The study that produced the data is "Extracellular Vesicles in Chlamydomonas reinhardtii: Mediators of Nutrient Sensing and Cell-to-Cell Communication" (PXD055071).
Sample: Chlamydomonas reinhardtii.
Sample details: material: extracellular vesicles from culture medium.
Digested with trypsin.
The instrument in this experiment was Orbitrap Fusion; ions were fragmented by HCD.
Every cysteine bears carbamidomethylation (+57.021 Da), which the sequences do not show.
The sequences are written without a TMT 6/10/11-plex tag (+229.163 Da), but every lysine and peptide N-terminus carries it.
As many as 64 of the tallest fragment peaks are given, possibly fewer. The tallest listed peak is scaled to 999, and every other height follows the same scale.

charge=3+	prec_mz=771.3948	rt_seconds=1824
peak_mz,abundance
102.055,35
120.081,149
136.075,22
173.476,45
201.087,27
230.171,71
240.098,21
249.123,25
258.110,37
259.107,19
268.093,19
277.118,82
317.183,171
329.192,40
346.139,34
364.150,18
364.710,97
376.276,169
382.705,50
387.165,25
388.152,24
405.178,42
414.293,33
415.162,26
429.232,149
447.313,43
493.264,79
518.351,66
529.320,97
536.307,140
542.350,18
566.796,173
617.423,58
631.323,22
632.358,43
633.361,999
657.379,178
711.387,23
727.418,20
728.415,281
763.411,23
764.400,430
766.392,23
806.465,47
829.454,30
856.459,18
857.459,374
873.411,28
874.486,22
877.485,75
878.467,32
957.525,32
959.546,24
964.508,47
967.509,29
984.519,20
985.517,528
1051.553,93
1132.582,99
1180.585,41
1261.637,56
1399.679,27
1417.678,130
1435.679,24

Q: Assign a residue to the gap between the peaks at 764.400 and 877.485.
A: A residue mass of 113.084, that of leucine or isoleucine (L/I), matches the observed gap of 113.085.

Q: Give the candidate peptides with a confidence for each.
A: ALDQAEQFESSIMPCK
Confidence: confident
Other contenders: nothing close

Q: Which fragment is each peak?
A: [(633.36, "y3"), (985.52, "b7"), (764.40, "y4"), (857.46, "b6"), (728.42, "b5"), (657.38, "b4"), (317.18, "y3 2+"), (376.28, "y1"), (120.08, "Imm-F"), (536.31, "y2"), (1417.68, "b11-H2O"), (1132.58, "b8"), (529.32, "b3"), (1051.55, "y7"), (277.12, "int FE"), (877.49, "y5"), (230.17, "cleaved tag"), (1261.64, "b9"), (382.71, "y4 2+"), (964.51, "y6"), (405.18, "int EQF"), (1180.59, "y8"), (258.11, "int EQ"), (102.06, "Imm-E"), (346.14, "int FES-H2O"), (414.29, "b2"), (957.53, "a7"), (967.51, "b7-H2O"), (201.09, "int AE"), (249.12, "int FE-CO"), (387.17, "int EQF-H2O"), (1435.68, "b11"), (711.39, "b5-NH3"), (240.10, "int EQ-H2O"), (259.11, "int FE-H2O"), (364.15, "int FES")]